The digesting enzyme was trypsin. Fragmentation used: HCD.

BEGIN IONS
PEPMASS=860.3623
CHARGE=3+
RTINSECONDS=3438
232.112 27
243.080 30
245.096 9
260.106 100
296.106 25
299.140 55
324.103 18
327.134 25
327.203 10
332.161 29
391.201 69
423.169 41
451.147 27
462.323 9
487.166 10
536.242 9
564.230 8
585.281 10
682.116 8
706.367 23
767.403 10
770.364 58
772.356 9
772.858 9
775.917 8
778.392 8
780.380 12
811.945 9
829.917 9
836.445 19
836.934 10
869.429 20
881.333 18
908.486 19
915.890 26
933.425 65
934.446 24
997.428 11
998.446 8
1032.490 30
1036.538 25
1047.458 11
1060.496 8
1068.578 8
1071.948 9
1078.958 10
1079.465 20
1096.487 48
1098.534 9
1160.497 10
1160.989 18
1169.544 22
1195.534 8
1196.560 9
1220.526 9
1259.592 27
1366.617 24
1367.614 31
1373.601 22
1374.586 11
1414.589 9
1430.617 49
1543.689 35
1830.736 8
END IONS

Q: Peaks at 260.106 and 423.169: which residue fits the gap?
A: The peaks are 163.063 apart, matching tyrosine (Y) with residue mass 163.063.

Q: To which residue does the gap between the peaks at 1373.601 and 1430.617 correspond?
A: The difference is 57.016, which corresponds to glycine (G), residue mass 57.021.

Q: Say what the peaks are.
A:
391.20  y3
585.28  y5
770.36  y7
933.43  y8
1096.49  y9
1373.60  y11
1430.62  y12
1543.69  y13
772.36  y13(2+)
915.89  y16(2+)
997.43  y17(2+)
1078.96  y18(2+)
1160.50  y19(2+)
260.11  b2
423.17  b3
327.20  y3-CH4SO
706.37  y7-CH4SO
869.43  y8-CH4SO
1032.49  y9-CH4SO
1079.47  y9-NH3
1366.62  y12-CH4SO
232.11  a2
245.10  internal PM[+15.9949]
296.11  internal C[+57.0215]Y-CO
299.14  internal YY-CO
324.10  internal C[+57.0215]Y
327.13  internal YY
451.15  internal YDGD
487.17  internal C[+57.0215]YY
772.86  y13(2+) isotope
1160.99  y19(2+) isotope
1367.61  y12-CH4SO isotope

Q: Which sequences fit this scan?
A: {"VC[+57.0215]YYYDGDIGNYYYGQGHPM[+15.9949]K": "very strong"}

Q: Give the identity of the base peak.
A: The ion observed at m/z 260.106 is b2. It represents the first 2 residues (VC), charge 1+.